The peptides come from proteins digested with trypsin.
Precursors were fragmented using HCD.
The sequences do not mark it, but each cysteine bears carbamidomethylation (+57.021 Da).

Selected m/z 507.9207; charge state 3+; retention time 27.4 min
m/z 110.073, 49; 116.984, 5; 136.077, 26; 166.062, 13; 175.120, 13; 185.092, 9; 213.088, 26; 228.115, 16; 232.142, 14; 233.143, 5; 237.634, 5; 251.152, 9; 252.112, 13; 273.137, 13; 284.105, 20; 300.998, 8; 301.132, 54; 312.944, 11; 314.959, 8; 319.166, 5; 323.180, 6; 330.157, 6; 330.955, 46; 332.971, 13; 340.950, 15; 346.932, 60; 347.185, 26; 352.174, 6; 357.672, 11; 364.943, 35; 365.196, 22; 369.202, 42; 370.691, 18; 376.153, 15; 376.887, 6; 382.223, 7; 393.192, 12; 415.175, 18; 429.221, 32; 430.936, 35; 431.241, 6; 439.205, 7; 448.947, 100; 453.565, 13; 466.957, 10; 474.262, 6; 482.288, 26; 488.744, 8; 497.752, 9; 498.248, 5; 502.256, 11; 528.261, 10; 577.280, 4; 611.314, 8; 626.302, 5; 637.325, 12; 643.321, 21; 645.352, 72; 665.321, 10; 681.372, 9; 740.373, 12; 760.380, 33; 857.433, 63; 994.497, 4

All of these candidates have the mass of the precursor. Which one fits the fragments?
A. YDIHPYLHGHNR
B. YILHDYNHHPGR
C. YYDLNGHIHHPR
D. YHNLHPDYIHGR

D, that is, YHNLHPDYIHGR. Per candidate, the matched b and y ions number 2 for A, 2 for B, 1 for C and 18 for D.

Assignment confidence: confident, 99%
Annotation: y1 (175.120) | y2 (232.142) | y3 (369.202) | y4 (482.288) | y5 (645.352) | y5++ (323.180) | y6 (760.380) | y7 (857.433) | y7++ (429.221) | y8 (994.497) | y8++ (497.752) | y10++ (611.314) | y11+++ (453.565) | b2 (301.132) | b3 (415.175) | b4 (528.261) | b5 (665.321) | b7++ (439.205) | b9++ (577.280) | y3-NH3 (352.174) | y8-H2O++ (488.744) | a2 (273.137) | a5 (637.325) | PD-CO internal (185.092) | PD internal (213.088) | LH internal (251.152) | HN internal (252.112) | HNL internal (365.196) | PDY internal (376.153) | HNLH internal (502.256) | PDYIH internal (626.302) | immonium H (110.073) | immonium Y (136.077)